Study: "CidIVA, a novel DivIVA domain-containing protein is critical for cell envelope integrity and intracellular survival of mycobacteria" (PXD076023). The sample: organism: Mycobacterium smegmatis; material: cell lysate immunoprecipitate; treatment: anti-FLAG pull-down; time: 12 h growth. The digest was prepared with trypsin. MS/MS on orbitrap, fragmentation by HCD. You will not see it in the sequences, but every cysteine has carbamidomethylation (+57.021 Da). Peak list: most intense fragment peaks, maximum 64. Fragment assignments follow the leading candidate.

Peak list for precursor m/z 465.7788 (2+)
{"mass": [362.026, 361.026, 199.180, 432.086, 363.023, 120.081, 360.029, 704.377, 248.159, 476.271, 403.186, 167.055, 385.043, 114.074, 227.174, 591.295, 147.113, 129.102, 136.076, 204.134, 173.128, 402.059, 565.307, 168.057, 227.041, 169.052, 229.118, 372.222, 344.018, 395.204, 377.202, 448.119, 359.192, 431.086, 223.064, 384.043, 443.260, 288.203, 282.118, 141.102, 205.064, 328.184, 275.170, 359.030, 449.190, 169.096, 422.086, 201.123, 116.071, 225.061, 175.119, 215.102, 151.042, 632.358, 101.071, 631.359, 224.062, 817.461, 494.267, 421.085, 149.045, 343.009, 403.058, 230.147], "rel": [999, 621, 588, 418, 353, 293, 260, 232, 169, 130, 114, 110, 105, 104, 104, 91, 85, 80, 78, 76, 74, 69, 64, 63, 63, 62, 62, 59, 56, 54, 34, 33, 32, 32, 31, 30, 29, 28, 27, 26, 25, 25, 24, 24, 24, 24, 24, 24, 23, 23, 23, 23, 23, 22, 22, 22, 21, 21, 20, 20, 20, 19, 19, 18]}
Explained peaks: 147.11 is y1+ +K, 248.16 is y2+ +T, 377.20 is y3+ +E, 476.27 is y4+ +V, 591.30 is y5+ +D, 704.38 is y6+ +I, 817.46 is y7+ +I, 227.17 is b2+ +LI, 129.10 is y1-H2O+, 230.15 is y2-H2O+, 359.19 is y3-H2O+, 199.18 is a2+, 328.18 is int. IDV
Suggested sequence: LIIDVETK (confidence 0.50) or LILDVETK (confidence 0.50)
The sequence fits with Ile and with Leu.
Observed mass: 929.543 Da